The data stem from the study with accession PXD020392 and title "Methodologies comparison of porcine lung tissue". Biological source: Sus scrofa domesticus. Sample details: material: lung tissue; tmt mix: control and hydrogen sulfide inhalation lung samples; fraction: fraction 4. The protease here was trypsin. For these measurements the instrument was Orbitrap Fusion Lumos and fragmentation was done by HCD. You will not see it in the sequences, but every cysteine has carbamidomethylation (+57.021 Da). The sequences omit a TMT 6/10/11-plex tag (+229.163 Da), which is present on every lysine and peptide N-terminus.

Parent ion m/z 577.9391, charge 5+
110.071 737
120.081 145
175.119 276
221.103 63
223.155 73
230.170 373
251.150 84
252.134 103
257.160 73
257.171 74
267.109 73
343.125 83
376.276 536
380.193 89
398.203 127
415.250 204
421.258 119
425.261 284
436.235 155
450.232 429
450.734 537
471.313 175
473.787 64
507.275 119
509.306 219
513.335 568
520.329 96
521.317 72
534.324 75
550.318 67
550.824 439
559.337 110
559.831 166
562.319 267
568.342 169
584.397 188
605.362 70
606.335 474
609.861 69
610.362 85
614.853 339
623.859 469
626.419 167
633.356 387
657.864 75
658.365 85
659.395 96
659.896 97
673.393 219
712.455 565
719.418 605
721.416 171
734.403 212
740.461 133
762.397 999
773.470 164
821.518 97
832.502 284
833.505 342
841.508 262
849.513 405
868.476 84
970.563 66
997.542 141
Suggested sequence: GLAIQHPATQVLIGTDSITNLHK, probability 99%
Elemental formula: C123[13C]8H219N33[15N]2O37
Precursor mass error: +1.8 ppm
Share of listed intensity explained: 50%
Cleavages seen: 16 of 22
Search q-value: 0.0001
Observed mass: 2884.659 Da
Fragment assignments:
110.071 737 H immonium
120.081 145 none
175.119 276 none
221.103 63 none
223.155 73 int. LH-CO
230.170 373 cleaved tag
251.150 84 int. LH
252.134 103 none
257.160 73 none
257.171 74 y2 2+
267.109 73 none
343.125 83 none
376.276 536 y1
380.193 89 none
398.203 127 int. PATQ
415.250 204 none
421.258 119 y5 2+
425.261 284 b6 2+
436.235 155 none
450.232 429 none
450.734 537 none
471.313 175 b3
473.787 64 b7 2+
507.275 119 none
509.306 219 b8 2+
513.335 568 y2
520.329 96 none
521.317 72 y7 2+
534.324 75 none
550.318 67 none
550.824 439 b9-H2O 2+
559.337 110 none
559.831 166 b9 2+
562.319 267 none
568.342 169 none
584.397 188 b4
605.362 70 none
606.335 474 none
609.861 69 none
610.362 85 none
614.853 339 b10-H2O 2+
623.859 469 b10 2+
626.419 167 y3
633.356 387 none
657.864 75 y10 2+
658.365 85 y10 2+ M+1
659.395 96 none
659.896 97 none
673.393 219 b11 2+
712.455 565 b5
719.418 605 none
721.416 171 b12-NH3 2+
734.403 212 none
740.461 133 y4
762.397 999 none
773.470 164 none
821.518 97 a6
832.502 284 none
833.505 342 none
841.508 262 y5
849.513 405 b6
868.476 84 none
970.563 66 y16 2+
997.542 141 none